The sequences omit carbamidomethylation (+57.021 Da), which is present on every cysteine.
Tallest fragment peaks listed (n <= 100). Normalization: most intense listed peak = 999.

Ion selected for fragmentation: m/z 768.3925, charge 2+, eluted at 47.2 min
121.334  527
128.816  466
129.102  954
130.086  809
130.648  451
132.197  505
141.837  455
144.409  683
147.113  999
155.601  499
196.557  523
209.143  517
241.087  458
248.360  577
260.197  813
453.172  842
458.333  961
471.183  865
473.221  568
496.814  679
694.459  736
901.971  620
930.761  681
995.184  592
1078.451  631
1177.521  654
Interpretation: [-17.0265]-QASNSQQDVHVVLK - 0.90
Elemental formula: C65H106N20O23 | Error: -2.3 ppm | Matched intensity: 48% | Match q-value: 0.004 | Protein: NSFL1 cofactor p47 (NSFL1C, A0A671WXW5) | Position in protein: 174-187 | Taxon: Sparus aurata
Fragment ions:
mz,ion
129.102,y1-H2O
130.086,y1-NH3
147.113,y1
260.197,y2
453.172,b5-H2O
458.333,y4
471.183,b5
694.459,y6
1078.451,b10
1177.521,b11

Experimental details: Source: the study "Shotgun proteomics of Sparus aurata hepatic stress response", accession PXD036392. Source species: Sparus aurata. The sample: material: liver; trial: overcrowding; time: 54 days. Digested with trypsin. Instrument used: Q Exactive.